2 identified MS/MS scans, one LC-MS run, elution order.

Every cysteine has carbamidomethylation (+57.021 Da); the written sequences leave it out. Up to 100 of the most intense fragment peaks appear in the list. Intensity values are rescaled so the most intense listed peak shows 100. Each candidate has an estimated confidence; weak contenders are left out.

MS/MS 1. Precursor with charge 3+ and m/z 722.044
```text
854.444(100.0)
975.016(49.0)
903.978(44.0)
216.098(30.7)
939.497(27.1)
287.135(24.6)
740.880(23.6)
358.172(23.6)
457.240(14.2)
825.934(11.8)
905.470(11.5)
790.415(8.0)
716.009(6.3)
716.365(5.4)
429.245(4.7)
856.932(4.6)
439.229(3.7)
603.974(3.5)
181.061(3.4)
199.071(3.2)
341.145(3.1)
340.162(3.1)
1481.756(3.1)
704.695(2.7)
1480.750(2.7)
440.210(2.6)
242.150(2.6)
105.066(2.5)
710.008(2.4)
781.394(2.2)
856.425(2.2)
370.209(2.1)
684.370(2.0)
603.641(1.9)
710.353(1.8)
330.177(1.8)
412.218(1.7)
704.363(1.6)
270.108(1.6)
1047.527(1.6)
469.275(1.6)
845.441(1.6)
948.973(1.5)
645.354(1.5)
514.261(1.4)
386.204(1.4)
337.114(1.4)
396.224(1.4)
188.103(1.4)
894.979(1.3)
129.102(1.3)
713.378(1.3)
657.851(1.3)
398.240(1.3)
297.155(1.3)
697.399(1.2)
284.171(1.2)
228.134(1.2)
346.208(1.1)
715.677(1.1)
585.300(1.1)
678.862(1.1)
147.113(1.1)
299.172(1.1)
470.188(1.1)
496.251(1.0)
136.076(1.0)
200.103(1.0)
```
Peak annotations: y1-H2O = 129.102; y1 = 147.113; a2 = 188.103; b2-NH3 = 199.071; internal QA = 200.103; b2 = 216.098; internal AVG = 228.134; internal QL = 242.150; b3-NH3 = 270.108; y2 = 284.171; b3 = 287.135; internal AAVG = 299.172; a4 = 330.177; b4-H2O = 340.162; b4-NH3 = 341.145; b4 = 358.172; internal QAAV = 370.209; a5 = 429.245; b5-H2O = 439.229; b5-NH3 = 440.210; b5 = 457.240; b6-H2O = 496.251; b6 = 514.261; b7 = 585.300; b8 = 684.370; y6 = 697.399; precursor-NH3 3+ = 716.365; y13 2+ = 740.880; y14 2+ = 790.415; y15 2+ = 825.934; y16-H2O 2+ = 845.441; y16 2+ = 854.444; y17-H2O 2+ = 894.979; y17 2+ = 903.978; y18 2+ = 939.497; y19 2+ = 975.016; y13 = 1480.750; y13 isotope = 1481.756
Call: SQAAVGAVPEGAWKDTAQLHK - 0.99

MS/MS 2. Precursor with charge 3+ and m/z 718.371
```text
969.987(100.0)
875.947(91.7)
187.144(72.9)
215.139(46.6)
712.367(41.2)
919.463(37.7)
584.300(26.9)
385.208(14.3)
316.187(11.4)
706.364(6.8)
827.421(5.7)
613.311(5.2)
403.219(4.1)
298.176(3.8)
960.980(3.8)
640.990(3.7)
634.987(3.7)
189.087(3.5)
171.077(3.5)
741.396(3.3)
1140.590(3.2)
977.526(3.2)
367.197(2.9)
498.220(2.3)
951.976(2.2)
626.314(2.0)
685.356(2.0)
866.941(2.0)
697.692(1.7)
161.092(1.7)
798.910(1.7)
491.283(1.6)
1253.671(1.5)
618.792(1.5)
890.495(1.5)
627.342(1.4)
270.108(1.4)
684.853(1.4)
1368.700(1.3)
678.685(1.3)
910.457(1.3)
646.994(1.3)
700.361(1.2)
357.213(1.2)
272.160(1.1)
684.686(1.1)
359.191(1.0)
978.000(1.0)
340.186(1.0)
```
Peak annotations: internal TS-CO = 161.092; internal TS-H2O = 171.077; a2 = 187.144; internal TS = 189.087; b2 = 215.139; internal PGD = 270.108; b3-H2O = 298.176; b3 = 316.187; b4-H2O = 385.208; b4 = 403.219; y5 = 491.283; internal PGDLD = 498.220; y18 3+ = 613.311; y12 2+ = 627.342; y19 3+ = 646.994; y20 3+ = 684.686; y13 2+ = 684.853; y13 2+ isotope = 685.356; precursor-H2O 3+ = 712.367; y14 2+ = 741.396; y15 2+ = 798.910; y16 2+ = 827.421; y17-H2O 2+ = 866.941; y17 2+ = 875.947; y9 = 890.495; y18-H2O 2+ = 910.457; y18 2+ = 919.463; y19-H2O 2+ = 960.980; y19 2+ = 969.987; y10 = 977.526; y11 = 1140.590; y12 = 1253.671; y13 = 1368.700
Call: TLTSPGDLDIYSGDKVGSSLK - 0.99

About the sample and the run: Conditions of this sample: run type: standard. Dissociation method: HCD. No biological sample was used; the peptides were synthesised.